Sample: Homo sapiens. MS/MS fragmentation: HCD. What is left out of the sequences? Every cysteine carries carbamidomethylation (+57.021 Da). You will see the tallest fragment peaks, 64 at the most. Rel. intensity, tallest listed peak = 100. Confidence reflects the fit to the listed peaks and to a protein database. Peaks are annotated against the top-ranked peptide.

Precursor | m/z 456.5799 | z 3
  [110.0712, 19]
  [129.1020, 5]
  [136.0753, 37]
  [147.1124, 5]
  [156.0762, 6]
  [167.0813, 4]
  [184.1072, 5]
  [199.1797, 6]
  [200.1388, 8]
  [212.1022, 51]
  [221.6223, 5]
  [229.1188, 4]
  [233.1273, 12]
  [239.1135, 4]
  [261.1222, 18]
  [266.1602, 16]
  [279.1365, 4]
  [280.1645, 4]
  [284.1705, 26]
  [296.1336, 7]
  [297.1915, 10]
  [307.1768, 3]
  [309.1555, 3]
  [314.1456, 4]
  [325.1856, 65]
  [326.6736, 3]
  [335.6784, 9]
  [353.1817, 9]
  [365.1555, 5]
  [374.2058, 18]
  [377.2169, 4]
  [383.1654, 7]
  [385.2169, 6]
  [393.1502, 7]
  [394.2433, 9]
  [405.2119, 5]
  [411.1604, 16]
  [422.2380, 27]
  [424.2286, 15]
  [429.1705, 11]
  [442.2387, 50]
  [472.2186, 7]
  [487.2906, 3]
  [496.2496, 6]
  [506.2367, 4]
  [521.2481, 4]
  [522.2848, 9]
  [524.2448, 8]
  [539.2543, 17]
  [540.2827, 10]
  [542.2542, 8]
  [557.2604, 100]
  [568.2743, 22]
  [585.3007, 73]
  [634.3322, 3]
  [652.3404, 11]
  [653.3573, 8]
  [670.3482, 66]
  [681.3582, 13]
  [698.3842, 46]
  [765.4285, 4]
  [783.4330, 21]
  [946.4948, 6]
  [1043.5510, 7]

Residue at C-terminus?
Lysine (K)

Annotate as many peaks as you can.
147.1124: y1 +K, 284.1705: y2 +H, 385.2169: y3 +T, 442.2387: y4 +G, 221.6223: y4 2+, 557.2604: y5 +D, 279.1365: y5 2+, 670.3482: y6 +I, 335.6784: y6 2+, 783.4330: y7 +L, 946.4948: y8 +Y, 1043.5510: y9 +P, 212.1022: b2 +PN, 325.1856: b3 +L, 422.2380: b4 +P, 585.3007: b5 +Y, 698.3842: b6 +L, 129.1020: y1-H2O, 266.1602: y2-H2O, 424.2286: y4-H2O, 539.2543: y5-H2O, 652.3404: y6-H2O, 326.6736: y6-H2O 2+, 765.4285: y7-H2O, 307.1768: b3-H2O, 405.2119: b4-NH3, 568.2743: b5-NH3, 681.3582: b6-NH3, 184.1072: a2, 297.1915: a3, 394.2433: a4, 229.1188: internal ID, 233.1273: internal PY-CO, 239.1135: internal TH, 261.1222: internal PY, 296.1336: internal GTH, 374.2058: internal LPY, 411.1604: internal DGTH, 487.2906: internal LPYL, 110.0712: H immonium, 136.0753: Y immonium

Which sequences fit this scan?
1. PNLPYLIDGTHK, almost certain

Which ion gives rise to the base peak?
That peak, m/z 557.2604, is y5: the last 5 residues (DGTHK), charge 1+.

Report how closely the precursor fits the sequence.
The theoretical m/z is 456.5821, which gives an error of -4.8 ppm.

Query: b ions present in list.
b2, b3, b4, b5 and b6.